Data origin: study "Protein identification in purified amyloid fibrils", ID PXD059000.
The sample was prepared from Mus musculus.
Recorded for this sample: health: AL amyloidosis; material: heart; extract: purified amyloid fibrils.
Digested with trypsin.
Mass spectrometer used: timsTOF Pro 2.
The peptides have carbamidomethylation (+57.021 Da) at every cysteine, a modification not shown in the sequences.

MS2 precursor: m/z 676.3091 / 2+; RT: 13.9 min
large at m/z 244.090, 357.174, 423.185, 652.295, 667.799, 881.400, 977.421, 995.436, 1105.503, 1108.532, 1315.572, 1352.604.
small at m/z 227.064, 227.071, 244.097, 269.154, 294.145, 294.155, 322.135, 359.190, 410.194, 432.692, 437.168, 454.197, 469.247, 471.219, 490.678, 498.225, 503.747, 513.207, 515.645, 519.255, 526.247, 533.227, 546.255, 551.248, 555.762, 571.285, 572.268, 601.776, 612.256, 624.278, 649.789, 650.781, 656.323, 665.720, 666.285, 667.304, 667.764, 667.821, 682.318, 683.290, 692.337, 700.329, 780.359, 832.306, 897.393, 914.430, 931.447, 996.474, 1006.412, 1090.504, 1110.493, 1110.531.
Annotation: y8 = 995.436, y7 = 881.400, precursor-NH3^2 = 667.799, y9 = 1108.532, y5 = 652.295, b2 = 244.090, y8-H2O = 977.421, y3 = 423.185, b3 = 357.174, y8-CH4SO = 931.447, y6 = 780.359, precursor-H2O^2 = 667.304, y4 = 551.248, b6-H2O = 682.318, y9-NH3^2 = 546.255, b6-NH3 = 683.290, y3-CH4SO = 359.190, y8^2 = 498.225, b5 = 572.268, y9-H2O = 1090.504, b4 = 471.219, b2-NH3 = 227.064, b4-NH3 = 454.197, y7-NH3^2 = 432.692, y2 = 294.145, b6 = 700.329
Sequence: DQINTQTQEM[+15.9949]K
Confidence: 99%
Competing matches: none
Modifications: oxidation on M10
Molecular formula: C53H90N16O23S
Calculated mass: 1350.6085 Da
Share of listed intensity explained: 60%
Cleavages seen: 8 of 10
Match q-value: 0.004
Protein: Apolipoprotein A-IV (Apoa4, P06728)
Observed mass: 1350.604 Da
Specificity: one end was not made by the enzyme
Residues the ladder does not order: D1-Q2, M10-K11